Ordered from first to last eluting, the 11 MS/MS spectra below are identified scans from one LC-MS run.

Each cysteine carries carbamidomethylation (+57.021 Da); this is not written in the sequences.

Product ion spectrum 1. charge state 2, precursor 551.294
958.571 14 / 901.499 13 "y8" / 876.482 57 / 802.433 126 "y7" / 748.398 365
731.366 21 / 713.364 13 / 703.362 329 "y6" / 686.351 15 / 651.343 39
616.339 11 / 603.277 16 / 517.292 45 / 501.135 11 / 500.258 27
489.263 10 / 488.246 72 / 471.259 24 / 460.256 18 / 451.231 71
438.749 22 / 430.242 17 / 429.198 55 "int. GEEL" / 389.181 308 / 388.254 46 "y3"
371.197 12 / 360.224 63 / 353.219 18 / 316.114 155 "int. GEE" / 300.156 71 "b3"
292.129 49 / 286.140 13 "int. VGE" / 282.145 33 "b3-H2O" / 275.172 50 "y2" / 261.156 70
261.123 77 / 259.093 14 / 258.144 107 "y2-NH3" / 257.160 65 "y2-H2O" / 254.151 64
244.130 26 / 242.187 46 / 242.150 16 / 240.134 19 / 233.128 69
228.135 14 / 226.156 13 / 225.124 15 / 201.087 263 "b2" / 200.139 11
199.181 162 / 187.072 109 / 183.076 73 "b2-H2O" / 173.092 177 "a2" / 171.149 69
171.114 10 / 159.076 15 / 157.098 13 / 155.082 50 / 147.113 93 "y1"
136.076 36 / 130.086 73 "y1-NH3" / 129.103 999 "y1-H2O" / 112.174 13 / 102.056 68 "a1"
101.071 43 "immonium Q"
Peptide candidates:
* EAVVGEELQK | near certain, 99%
Chemical formula: C47H80N12O18
Cleavages seen: 6 of 9
Observed mass: 1100.573 Da
Order not fixed by the main ion series: E1-A2, G5-E7

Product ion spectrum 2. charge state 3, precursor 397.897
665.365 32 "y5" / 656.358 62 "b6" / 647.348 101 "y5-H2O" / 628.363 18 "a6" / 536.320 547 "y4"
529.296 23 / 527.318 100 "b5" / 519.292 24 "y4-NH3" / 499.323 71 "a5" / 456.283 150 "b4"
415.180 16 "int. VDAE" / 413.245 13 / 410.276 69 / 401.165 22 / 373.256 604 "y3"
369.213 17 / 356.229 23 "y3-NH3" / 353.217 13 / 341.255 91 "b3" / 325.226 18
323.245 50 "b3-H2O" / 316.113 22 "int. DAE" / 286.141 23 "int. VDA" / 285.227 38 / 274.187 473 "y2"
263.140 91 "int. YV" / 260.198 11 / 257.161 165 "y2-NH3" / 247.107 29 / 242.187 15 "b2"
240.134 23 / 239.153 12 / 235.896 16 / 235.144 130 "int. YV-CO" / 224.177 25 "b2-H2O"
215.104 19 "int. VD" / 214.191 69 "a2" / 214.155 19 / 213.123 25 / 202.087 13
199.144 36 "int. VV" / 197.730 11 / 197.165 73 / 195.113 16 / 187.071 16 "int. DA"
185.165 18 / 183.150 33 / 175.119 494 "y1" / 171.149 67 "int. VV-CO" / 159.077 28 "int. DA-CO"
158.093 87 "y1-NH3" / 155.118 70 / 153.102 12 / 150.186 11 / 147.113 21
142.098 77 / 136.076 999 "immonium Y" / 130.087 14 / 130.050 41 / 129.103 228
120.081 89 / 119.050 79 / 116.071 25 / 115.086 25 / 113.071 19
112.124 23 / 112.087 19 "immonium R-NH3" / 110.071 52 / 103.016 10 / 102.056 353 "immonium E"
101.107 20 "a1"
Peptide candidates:
* KIVDAEYVVR | near certain, 99%
Chemical formula: C54H90N14O16
Cleavages seen: 8 of 9
Observed mass: 1190.669 Da
Order not fixed by the main ion series: K1-I2

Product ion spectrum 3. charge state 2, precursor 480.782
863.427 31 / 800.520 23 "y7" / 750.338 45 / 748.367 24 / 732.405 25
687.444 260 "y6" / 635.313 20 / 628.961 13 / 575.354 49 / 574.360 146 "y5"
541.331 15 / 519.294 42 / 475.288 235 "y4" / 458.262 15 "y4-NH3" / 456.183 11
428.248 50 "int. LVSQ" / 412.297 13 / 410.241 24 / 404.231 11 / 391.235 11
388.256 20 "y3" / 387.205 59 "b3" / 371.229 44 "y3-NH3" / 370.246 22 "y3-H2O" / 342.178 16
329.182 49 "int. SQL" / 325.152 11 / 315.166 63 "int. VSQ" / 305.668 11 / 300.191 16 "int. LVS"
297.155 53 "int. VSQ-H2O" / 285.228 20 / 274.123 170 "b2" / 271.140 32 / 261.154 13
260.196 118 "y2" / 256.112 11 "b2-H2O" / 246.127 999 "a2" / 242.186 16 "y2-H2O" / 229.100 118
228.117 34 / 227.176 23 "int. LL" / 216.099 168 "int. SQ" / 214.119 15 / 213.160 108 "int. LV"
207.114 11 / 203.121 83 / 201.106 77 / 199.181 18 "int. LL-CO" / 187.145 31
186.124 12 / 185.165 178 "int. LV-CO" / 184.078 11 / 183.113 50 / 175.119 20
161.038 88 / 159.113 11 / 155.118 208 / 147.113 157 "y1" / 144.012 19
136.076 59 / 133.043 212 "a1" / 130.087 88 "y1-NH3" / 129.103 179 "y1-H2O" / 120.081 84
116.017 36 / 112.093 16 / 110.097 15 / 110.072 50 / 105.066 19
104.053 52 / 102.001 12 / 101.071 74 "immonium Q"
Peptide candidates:
* CLLVSQLK | near certain, 99%
Chemical formula: C42H77N11O12S
Cleavages seen: 7 of 7
Observed mass: 959.549 Da
Order not fixed by the main ion series: none

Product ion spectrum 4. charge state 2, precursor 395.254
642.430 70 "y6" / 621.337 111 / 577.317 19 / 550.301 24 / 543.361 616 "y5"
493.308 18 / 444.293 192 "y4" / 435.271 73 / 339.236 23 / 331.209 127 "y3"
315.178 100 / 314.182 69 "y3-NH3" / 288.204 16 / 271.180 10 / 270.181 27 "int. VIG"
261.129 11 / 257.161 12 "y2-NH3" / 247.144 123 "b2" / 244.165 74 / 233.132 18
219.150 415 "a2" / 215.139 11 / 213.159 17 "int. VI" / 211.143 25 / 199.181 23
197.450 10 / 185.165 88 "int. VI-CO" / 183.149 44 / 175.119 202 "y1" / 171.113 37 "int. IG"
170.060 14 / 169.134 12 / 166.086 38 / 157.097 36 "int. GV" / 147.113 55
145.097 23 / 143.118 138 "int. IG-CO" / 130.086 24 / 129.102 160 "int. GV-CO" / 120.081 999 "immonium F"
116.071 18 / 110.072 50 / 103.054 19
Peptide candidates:
* FVVIGVR | near certain, 99%
Chemical formula: C38H64N10O8
Cleavages seen: 5 of 6
Observed mass: 788.493 Da
Order not fixed by the main ion series: G5-V6

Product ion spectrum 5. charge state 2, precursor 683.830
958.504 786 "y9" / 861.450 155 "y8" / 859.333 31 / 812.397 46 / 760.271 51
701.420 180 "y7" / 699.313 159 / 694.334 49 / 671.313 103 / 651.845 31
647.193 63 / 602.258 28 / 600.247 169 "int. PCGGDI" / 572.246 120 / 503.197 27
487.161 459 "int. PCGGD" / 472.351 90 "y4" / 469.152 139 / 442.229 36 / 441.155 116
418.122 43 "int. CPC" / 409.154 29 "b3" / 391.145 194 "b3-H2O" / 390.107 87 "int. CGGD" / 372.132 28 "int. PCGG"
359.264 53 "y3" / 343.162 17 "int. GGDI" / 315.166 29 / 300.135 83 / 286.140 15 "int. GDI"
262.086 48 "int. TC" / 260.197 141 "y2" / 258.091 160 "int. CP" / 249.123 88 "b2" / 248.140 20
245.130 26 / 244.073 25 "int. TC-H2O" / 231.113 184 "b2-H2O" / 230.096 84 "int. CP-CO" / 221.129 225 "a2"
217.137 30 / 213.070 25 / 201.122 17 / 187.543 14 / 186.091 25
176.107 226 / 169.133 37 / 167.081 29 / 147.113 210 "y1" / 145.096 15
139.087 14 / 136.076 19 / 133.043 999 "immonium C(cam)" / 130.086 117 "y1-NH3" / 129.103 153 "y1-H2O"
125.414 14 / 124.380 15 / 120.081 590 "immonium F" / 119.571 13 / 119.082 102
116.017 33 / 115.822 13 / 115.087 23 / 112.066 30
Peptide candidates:
* FTCPCGGDIVLK | near certain, 99%
Chemical formula: C59H95N15O18S2
Cleavages seen: 8 of 11
Observed mass: 1365.645 Da
Order not fixed by the main ion series: F1-T2, G6-D8

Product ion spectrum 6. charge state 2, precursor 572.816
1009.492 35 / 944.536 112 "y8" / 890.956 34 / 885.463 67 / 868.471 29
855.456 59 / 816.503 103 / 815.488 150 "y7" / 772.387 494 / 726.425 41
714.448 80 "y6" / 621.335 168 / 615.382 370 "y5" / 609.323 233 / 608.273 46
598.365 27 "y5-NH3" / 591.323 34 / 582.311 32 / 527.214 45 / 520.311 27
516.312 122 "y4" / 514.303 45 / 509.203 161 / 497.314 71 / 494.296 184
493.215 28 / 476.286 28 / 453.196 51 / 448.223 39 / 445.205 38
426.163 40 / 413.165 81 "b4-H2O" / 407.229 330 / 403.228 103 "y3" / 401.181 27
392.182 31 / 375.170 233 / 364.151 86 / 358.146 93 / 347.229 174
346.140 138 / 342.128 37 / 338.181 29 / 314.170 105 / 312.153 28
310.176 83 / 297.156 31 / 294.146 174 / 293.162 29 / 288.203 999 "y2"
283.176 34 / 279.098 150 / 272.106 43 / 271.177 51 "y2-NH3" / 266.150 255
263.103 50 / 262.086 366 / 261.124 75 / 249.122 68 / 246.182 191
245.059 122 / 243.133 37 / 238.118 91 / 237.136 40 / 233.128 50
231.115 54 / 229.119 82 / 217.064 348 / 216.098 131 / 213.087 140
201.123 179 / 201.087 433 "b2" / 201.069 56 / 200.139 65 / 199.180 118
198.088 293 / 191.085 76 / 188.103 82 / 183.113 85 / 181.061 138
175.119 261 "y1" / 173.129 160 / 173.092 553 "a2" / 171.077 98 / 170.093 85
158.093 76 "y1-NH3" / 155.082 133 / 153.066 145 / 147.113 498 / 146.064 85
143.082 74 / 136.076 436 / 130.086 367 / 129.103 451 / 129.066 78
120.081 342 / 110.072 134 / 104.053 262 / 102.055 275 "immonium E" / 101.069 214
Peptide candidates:
* AEETVVLDLR | near certain, 99%
Chemical formula: C49H85N13O18
Cleavages seen: 8 of 9
Observed mass: 1143.617 Da
Order not fixed by the main ion series: A1-E2
Probably co-isolated: M[+15.9949]NIYDFTVK/2 at m/z 573.78, with y1 (147.11), y2 (246.18), b2 (262.09), y3 (347.23), b3 (375.17), y4 (494.30), y5 (609.32), y6 (772.39), y7 (885.46)

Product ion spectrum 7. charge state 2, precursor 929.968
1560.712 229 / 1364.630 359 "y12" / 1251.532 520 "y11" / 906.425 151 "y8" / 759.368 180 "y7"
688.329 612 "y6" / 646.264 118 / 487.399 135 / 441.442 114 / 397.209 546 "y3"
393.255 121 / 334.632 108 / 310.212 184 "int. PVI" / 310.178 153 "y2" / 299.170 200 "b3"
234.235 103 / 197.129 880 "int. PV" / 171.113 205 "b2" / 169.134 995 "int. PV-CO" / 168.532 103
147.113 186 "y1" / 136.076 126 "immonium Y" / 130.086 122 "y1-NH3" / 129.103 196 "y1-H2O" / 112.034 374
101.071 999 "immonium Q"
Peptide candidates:
* LGQPVISEEFAAGYSYK | near certain, 99%
Chemical formula: C86H127N19O27
Cleavages seen: 10 of 16
Observed mass: 1857.921 Da
Order not fixed by the main ion series: L1-G2, P4-V5, S7-E9, A12-Y14

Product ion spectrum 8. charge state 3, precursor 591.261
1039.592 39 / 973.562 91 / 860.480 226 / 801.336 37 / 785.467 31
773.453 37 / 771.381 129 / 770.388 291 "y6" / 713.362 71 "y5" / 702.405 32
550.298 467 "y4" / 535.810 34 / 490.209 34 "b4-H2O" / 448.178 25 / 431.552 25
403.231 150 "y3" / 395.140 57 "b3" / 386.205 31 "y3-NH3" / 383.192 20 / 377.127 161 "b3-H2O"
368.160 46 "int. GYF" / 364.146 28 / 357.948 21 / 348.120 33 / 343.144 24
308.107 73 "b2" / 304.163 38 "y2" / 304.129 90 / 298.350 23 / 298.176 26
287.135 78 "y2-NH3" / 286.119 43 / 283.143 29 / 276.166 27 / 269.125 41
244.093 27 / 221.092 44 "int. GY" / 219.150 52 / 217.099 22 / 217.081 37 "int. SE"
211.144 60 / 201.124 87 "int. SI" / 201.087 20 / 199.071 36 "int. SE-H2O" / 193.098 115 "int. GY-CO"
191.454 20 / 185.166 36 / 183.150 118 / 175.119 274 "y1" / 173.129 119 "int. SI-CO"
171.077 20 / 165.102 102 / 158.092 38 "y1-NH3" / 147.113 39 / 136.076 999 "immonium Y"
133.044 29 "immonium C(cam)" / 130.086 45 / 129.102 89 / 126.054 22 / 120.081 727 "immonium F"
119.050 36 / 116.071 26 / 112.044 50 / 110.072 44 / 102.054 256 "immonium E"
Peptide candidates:
* FCSIYDSEGYFVER | near certain, 99%
Chemical formula: C80H110N18O26S
Cleavages seen: 8 of 13
Observed mass: 1770.761 Da
Order not fixed by the main ion series: F1-C2, I4-E8

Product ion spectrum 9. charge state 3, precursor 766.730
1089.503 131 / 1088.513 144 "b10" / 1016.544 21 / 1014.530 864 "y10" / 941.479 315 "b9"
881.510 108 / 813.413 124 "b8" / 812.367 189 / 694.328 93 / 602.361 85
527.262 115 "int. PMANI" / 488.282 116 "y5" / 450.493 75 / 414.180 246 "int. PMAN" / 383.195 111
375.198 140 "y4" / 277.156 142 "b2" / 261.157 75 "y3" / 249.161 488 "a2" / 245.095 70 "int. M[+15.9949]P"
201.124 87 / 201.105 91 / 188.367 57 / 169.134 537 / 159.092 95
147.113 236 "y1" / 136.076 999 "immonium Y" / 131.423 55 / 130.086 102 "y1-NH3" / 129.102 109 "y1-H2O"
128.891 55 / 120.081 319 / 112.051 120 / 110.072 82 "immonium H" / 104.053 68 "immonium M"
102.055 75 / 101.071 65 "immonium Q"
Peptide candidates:
* YLGGAHTLQM[+15.9949]PVPMANIINGGK | very likely, 90%
Chemical formula: C101H164N28O29S2
Cleavages seen: 9 of 21
Observed mass: 2297.168 Da
Order not fixed by the main ion series: Y1-L2, G3-L8, P11-V12, P13-I17

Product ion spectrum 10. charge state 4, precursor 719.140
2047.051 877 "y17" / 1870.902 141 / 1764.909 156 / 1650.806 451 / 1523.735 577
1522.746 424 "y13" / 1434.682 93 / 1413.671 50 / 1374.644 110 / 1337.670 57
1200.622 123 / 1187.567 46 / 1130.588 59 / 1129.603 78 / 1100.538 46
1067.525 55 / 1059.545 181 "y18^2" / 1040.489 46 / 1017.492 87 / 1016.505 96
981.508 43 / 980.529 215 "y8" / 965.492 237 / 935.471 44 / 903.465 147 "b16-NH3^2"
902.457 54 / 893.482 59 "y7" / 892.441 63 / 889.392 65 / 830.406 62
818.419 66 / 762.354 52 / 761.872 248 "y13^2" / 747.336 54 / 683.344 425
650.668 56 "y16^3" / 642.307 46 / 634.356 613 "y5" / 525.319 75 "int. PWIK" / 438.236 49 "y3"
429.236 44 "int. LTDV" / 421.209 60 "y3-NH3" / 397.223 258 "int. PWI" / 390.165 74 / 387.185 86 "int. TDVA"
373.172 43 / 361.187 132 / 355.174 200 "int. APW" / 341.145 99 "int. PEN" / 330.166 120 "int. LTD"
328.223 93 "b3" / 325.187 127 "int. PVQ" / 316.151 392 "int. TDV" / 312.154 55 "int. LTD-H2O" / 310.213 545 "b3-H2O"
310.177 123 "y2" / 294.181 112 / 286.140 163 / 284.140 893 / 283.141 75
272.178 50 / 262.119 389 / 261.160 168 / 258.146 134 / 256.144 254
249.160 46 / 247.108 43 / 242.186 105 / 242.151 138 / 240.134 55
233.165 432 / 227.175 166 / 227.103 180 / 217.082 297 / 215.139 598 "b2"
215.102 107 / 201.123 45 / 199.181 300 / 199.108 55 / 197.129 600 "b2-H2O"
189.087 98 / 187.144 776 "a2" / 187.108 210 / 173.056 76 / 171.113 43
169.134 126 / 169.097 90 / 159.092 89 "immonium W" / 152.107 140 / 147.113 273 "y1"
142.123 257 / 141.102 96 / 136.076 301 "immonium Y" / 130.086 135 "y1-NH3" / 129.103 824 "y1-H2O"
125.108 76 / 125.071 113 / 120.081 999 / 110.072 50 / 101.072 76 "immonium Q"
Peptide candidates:
* LTLLTDVAPWIKPENMASMKPVQYK | near certain, 99%
Chemical formula: C132H213N31O36S2
Cleavages seen: 12 of 24
Observed mass: 2872.531 Da
Order not fixed by the main ion series: L1-T2, L4-V7, W10-K12, P13-A17, M19-K20, P21-V22
Probably co-isolated: DGISPANYHALSVFPEYFK/3 at m/z 719.02, with b2 (173.06), b3 (286.14), y2 (294.18), b4 (373.17), y5 (683.34), y6 (830.41), y8 (1016.51), y10 (1200.62)

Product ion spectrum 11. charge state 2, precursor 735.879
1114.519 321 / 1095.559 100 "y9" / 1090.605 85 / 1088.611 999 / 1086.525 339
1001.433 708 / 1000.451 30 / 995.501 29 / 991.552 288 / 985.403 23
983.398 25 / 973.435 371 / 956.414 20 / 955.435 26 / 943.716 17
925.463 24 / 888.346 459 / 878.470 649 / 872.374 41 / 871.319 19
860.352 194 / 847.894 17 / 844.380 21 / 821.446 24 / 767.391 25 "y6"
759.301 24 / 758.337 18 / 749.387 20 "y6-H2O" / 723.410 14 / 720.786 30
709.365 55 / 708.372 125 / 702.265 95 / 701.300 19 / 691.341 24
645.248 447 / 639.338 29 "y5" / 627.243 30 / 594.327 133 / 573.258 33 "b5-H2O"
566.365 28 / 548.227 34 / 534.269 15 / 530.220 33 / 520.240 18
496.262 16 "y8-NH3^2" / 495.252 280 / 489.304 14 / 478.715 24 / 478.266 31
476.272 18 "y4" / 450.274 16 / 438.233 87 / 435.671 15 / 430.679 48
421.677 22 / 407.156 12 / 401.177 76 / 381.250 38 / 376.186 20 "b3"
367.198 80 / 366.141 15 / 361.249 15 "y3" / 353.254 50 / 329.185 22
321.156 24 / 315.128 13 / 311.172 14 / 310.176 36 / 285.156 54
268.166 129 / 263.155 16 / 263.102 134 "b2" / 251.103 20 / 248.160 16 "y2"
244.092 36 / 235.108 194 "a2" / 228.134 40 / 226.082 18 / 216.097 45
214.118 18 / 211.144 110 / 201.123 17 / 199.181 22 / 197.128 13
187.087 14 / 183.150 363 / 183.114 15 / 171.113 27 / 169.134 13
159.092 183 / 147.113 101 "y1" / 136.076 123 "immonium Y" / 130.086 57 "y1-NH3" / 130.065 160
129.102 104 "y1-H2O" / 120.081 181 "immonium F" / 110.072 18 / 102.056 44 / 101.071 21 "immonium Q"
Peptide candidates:
* DFISQIQYDITK | very likely, 90%
Chemical formula: C67H103N15O22
Cleavages seen: 8 of 11
Observed mass: 1469.743 Da
Order not fixed by the main ion series: D1-F2, S4-I6

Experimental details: The sample was digested using trypsin. Acquired on Q Exactive.